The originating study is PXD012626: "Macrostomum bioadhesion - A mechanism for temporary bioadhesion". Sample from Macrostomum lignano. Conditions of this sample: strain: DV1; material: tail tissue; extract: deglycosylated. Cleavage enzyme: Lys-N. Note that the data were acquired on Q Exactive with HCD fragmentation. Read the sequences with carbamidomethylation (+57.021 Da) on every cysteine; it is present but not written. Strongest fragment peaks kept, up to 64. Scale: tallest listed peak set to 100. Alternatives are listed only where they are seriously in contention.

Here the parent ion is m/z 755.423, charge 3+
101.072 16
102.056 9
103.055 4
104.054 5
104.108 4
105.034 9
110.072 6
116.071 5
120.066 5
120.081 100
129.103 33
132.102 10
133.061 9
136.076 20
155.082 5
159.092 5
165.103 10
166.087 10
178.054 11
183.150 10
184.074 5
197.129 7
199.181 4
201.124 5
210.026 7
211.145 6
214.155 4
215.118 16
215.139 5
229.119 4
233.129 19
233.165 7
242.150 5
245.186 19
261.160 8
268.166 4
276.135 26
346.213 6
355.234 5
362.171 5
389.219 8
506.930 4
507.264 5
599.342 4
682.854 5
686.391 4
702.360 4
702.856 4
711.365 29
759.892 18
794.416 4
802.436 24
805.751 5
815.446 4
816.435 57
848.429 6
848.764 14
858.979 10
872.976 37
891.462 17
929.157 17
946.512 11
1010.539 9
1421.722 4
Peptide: KDKCIRAVTEYGPIIFQLL
Match probability: 90%
Lower-ranked matches: -
Mods: only the fixed ones
Monoisotopic mass: 2263.2399 Da
Share of listed intensity explained: 59%
Bonds covered: 8 of 18
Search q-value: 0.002
Observed mass: 2263.247 Da
Order not shown by the fragments: K1-Y11
Identified fragments:
120.081  immonium F
816.435  b_14++
872.976  b_15++
711.365  b_12++
276.135  internal FQ
136.076  immonium Y
245.186  y_2
759.892  b_13++
101.072  immonium Q
946.512  b_16++
132.102  y_1
183.150  internal PI-CO
1010.539  b_17++
102.056  immonium E
261.160  internal IF
389.219  internal IFQ
233.165  internal IF-CO
211.145  internal PI
682.854  b_11++
242.150  internal QL
201.124  internal VT
355.234  y_3-H2O
155.082  internal GP
214.155  internal QL-CO
702.856  b_12-NH3++
1421.722  b_12
702.360  b_12-H2O++
268.166  internal GPI